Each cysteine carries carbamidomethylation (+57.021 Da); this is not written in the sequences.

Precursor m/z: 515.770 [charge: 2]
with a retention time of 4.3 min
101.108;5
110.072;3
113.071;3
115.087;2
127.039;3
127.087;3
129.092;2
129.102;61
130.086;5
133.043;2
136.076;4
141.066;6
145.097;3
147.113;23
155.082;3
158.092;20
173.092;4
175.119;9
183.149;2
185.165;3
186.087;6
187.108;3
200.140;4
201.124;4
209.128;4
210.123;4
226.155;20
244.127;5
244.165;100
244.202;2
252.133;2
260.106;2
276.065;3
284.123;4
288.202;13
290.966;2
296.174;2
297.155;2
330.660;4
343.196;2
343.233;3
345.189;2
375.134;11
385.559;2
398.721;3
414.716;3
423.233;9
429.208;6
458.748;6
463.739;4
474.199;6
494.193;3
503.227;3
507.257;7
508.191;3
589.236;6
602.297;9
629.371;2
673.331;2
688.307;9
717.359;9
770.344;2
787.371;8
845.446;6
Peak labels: {"y(1)": 147.113, "y(2)": 244.165, "y(3)": 343.233, "y(6)": 717.359, "y(7)": 845.446, "y(7)++": 423.233, "y(8)++": 458.748, "b(2)": 186.087, "b(4)": 429.208, "b(5)": 589.236, "b(6)": 688.307, "b(7)": 787.371, "y(1)-H2O": 129.102, "y(1)-NH3": 130.086, "y(2)-H2O": 226.155, "y(7)-NH3++": 414.716, "b(3)-H2O": 296.174, "b(3)-NH3": 297.155, "b(7)-NH3": 770.344, "a(2)": 158.092, "precursor-NH3++": 507.257, "int(AK)": 200.140, "int(KD)": 244.127, "int(CV)": 260.106, "int(DC)": 276.065, "int(DCV)": 375.134, "int(DCVV)": 474.199, "int(KDCV)": 503.227, "imm. K": 101.108, "imm. C(cam)": 133.043}
Candidate: NAKDCVVPK
ID confidence: firm
Share of listed intensity explained: 74%; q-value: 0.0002; Protein match: Fetuin B (fetub, A0A1S3KK24); Protein positions: 93-101; Protein's organism: Salmo salar; Order not fixed by the main ion series: none

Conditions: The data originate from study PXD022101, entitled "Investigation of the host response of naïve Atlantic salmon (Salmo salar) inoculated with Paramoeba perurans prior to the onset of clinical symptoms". Sample: Salmo salar. Proteins were subjected to digestion with trypsin. Spectra from Q Exactive, fragmentation method HCD.